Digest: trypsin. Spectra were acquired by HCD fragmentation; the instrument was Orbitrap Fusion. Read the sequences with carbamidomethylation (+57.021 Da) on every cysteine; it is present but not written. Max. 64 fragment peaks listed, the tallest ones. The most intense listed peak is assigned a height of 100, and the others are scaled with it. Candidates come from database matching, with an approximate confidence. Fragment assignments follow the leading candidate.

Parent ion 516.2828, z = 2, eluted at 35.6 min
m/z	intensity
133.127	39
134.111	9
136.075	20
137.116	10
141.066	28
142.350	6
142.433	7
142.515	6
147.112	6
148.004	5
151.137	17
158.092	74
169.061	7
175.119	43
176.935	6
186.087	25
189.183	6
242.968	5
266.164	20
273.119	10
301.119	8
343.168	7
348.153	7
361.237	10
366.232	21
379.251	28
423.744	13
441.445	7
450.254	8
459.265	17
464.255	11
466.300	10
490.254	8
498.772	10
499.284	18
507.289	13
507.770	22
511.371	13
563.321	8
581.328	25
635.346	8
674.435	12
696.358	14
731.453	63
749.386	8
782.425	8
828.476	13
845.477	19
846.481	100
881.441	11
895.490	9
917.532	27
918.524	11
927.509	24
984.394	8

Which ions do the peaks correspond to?
- y1, 151.137
- y2, 266.164
- y3, 379.251
- y4, 511.371
- y5, 674.435
- y6, 731.453
- y6^2+, 366.232
- y7, 846.481
- y7^2+, 423.744
- y8, 917.532
- y8^2+, 459.265
- b2, 186.087
- b3, 301.119
- b8, 881.441
- y1-H2O, 133.127
- y1-NH3, 134.111
- y3-H2O, 361.237
- y7-H2O, 828.476
- y8-H2O^2+, 450.254
- b2-NH3, 169.061
- b7-NH3, 749.386
- a2, 158.092
- a3, 273.119
- precursor-H2O^2+, 507.289
- precursor-NH3^2+, 507.770
- int(GYK[Label:2H(4)]L), 466.300
- Imm-Y, 136.075

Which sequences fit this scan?
NADGYK[Label:2H(4)]LDK[Label:2H(4)]
Probability: 0.99
Runners-up: none in contention

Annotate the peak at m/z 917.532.
It is y8 at m/z 917.532: the last 8 residues (ADGYKLDK), charge 1+.

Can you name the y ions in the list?
y1, y2, y3, y4, y5, y6, y7 and y8.